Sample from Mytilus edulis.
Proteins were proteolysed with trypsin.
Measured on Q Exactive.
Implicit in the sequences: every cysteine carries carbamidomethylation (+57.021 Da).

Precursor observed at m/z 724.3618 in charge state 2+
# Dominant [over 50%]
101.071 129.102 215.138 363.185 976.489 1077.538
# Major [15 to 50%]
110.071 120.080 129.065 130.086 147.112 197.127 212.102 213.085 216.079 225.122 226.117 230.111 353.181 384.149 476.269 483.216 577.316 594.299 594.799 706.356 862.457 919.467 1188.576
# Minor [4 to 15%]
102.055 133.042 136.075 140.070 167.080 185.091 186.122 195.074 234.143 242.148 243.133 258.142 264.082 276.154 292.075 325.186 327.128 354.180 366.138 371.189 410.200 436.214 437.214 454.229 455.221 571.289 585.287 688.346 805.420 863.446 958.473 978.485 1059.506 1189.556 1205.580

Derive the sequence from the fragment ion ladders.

The precursor ion at m/z 724.3618 carries charge 2+, so its neutral mass is 1446.709 Da.

y fragments, read from the C-terminus, starting with one water and one proton (19.018):
y1 147.112: +128.094 = K
y2 276.154: +129.042 = E
y3 363.185: +87.031 = S
y4 476.269: +113.084 = L/I
y5 577.316: +101.047 = T
y6 706.356: +129.040 = E
y7 805.420: +99.064 = V
y8 862.457: +57.037 = G
y9 919.467: +57.010 = G
y10 976.489: +57.022 = G
y11 1077.538: +101.049 = T
y12 1205.580: +128.042 = Q
End of the y ladder to MH+: 242.14 = possibly E + L/I, or K + N

The b series is read from the N-terminus and starts from a proton (1.007):
b2 243.133: +242.126 = possibly E + L/I, or K + N
b3 371.189: +128.056 = Q

These steps get as far as (242.126 Da)QTGGGVETLSEK, leaving the gaps open. Read L as L or I.

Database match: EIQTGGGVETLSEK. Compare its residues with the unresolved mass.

EI accounts for the 242.126 gap (calc. 242.127).
Its calculated mass is 1446.720 Da, and the precursor gives 1446.709.

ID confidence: 0.90
Peak assignments: a2 = 215.138, y10 = 976.489, imm(Q) = 101.071, y1-H2O = 129.102, y11 = 1077.538, y3 = 363.185, y6 = 706.356, y1 = 147.112, b3-H2O = 353.181, y9 = 919.467, y5 = 577.316, b2-H2O = 225.122, y12-H2O++ iso1 = 594.799, y1-NH3 = 130.086, int(QT-H2O) = 212.102, y4 = 476.269, y12-H2O++ = 594.299, y8 = 862.457, y12-NH3 = 1188.576, int(QT) = 230.111, b3 = 371.189, y2-H2O = 258.142, y12 = 1205.580, y7 = 805.420, a1 = 102.055, b2 = 243.133, y2 = 276.154, b4-H2O = 454.229, y10-H2O = 958.473, int(IQ) = 242.148, y6-H2O = 688.346